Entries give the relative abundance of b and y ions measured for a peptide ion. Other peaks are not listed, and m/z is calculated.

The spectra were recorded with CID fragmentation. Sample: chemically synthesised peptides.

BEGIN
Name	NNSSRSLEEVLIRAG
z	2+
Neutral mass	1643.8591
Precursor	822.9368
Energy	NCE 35
m/z;rel_int;assignment
303.178;7;y3
316.125;3;b3
379.232;2;y7^2+
416.262;10;y4
500.295;8;y9^2+
509.233;13;b9^2+
529.346;23;y5
558.768;5;b10^2+
559.258;22;b5
615.310;15;b11^2+
621.862;7;y11^2+
628.414;62;y6
646.290;5;b6
665.378;15;y12^2+
671.852;7;b12^2+
708.894;12;y13^2+
749.902;100;b13^2+
757.457;83;y7
759.374;37;b7
765.915;22;y14^2+
785.421;42;b14^2+
886.499;20;y8
888.417;52;b8
999.583;20;y9
1017.460;52;b9
1086.615;40;y10
1116.528;25;b10
1229.612;27;b11
1342.696;15;b12
END

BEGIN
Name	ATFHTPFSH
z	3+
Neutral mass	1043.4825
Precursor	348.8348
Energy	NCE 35
m/z;rel_int;assignment
173.092;16;b2
244.119;3;y4^2+
279.637;2;b5^2+
294.642;2;y5^2+
328.164;4;b6^2+
363.172;2;y6^2+
436.706;100;y7^2+
487.230;28;y4
588.278;1;y5
END

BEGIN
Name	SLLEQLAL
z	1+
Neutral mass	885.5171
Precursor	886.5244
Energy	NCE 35
m/z;rel_int;assignment
443.250;3;b4
444.282;3;y4
571.309;9;b5
573.324;4;y5
684.393;65;b6
686.408;5;y6
755.430;100;b7
END

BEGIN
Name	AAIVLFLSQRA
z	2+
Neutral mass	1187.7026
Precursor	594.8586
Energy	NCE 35
m/z;rel_int;assignment
246.156;2;y2
256.166;2;b3
355.234;5;b4
374.215;7;y3
461.247;16;y4
468.318;9;b5
523.821;2;y9^2+
550.335;100;b10^2+
559.340;2;y10^2+
574.331;7;y5
615.386;7;b6
721.399;12;y6
728.471;16;b7
815.503;8;b8
834.483;7;y7
933.552;2;y8
943.561;4;b9
END

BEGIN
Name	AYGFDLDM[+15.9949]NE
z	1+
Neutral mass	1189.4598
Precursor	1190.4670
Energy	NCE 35
m/z;rel_int;assignment
409.139;5;y3
524.166;12;y4
554.225;6;b5
637.250;19;y5
667.309;13;b6
752.277;24;y6
782.336;26;b7
899.345;14;y7
929.371;26;b8
956.367;100;y8
1043.414;37;b9
1119.430;11;y9
END

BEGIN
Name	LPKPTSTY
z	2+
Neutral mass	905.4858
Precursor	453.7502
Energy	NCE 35
m/z;rel_int;assignment
182.081;19;y1
211.144;6;b2
218.650;7;b4^2+
283.129;10;y2
339.239;7;b3
363.213;4;b7^2+
370.161;9;y3
397.208;100;y7^2+
436.292;18;b4
537.340;4;b5
568.261;11;y5
624.372;8;b6
696.356;22;y6
725.419;31;b7
793.409;27;y7
END

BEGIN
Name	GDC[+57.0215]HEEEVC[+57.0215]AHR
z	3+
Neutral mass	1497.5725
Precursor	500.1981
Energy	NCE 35
m/z;rel_int;assignment
156.593;1;y2^2+
173.056;2;b2
175.119;8;y1
192.111;2;y3^2+
272.126;21;y4^2+
312.178;16;y2
321.661;22;y5^2+
333.086;2;b3
364.619;3;b6^2+
383.215;47;y3
386.182;6;y6^2+
429.140;10;b7^2+
450.703;4;y7^2+
470.145;9;b4
478.674;15;b8^2+
515.225;5;y8^2+
543.246;100;y4
558.690;7;b9^2+
583.754;27;y9^2+
594.208;4;b10^2+
599.188;5;b5
642.314;19;y5
662.738;10;b11^2+
663.769;22;y10^2+
721.283;2;y11^2+
728.230;10;b6
771.357;2;y6
857.273;36;b7
956.341;11;b8
1187.409;1;b10
END

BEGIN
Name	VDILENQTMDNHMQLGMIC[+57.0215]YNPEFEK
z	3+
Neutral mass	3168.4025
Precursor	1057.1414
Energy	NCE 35
m/z;rel_int;assignment
325.163;2;y5^2+
328.187;5;b3
423.224;12;y3
441.271;6;b4
463.716;2;y7^2+
543.732;2;y8^2+
552.266;5;y4
570.313;11;b5
600.274;10;y9^2+
649.319;33;y5
665.794;4;y10^2+
684.356;8;b6
694.305;7;y11^2+
705.820;2;b12^2+
750.847;7;y12^2+
763.362;43;y6
771.340;7;b13^2+
812.415;25;b7
814.876;8;y13^2+
835.369;19;b14^2+
880.396;7;y14^2+
891.911;43;b15^2+
913.463;17;b8
920.422;23;b16^2+
926.425;52;y7
948.926;30;y15^2+
985.942;69;b17^2+
1005.947;17;y16^2+
1042.484;48;b18^2+
1044.503;18;b9
1063.461;2;y17^2+
1086.456;100;y8
1122.499;12;b19^2+
1128.981;35;y18^2+
1159.530;12;b10
1179.505;46;y19^2+
1199.540;58;y9
1204.031;6;b20^2+
1243.534;29;y20^2+
1261.053;7;b21^2+
1273.573;8;b11
1300.555;70;y21^2+
1309.579;4;b22^2+
1330.581;27;y10
1365.077;70;y22^2+
1374.100;5;b23^2+
1387.602;46;y11
1410.632;8;b12
1421.619;25;y23^2+
1447.634;11;b24^2+
1478.161;7;y24^2+
1500.686;13;y12
1512.156;4;b25^2+
1541.672;7;b13
1628.745;4;y13
1669.731;5;b14
1759.785;1;y14
1782.815;10;b15
END

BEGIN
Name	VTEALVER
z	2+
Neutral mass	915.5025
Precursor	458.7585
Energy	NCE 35
m/z;rel_int;assignment
175.119;12;y1
201.123;43;b2
304.162;23;y2
330.166;7;b3
358.701;5;y6^2+
401.203;18;b4
403.230;43;y3
409.224;14;y7^2+
514.287;19;b5
516.314;28;y4
587.351;38;y5
613.356;9;b6
716.394;100;y6
742.398;6;b7
817.441;11;y7
END

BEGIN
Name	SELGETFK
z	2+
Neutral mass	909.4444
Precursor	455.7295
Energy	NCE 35
m/z;rel_int;assignment
217.082;53;b2
294.181;1;y2
330.166;15;b3
347.692;4;y6^2+
387.187;2;b4
395.229;4;y3
412.213;2;y7^2+
516.230;2;b5
524.271;2;y4
581.293;41;y5
694.377;100;y6
764.346;1;b7
END

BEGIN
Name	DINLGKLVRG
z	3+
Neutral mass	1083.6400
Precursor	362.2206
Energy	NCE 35
m/z;rel_int;assignment
222.650;4;y4^2+
229.118;7;b2
232.140;1;y2
286.698;3;y5^2+
315.208;10;y6^2+
321.184;2;b6^2+
331.209;7;y3
343.161;3;b3
371.750;10;y7^2+
428.772;100;y8^2+
444.293;7;y4
456.245;1;b4
485.314;30;y9^2+
513.267;1;b5
629.409;3;y6
END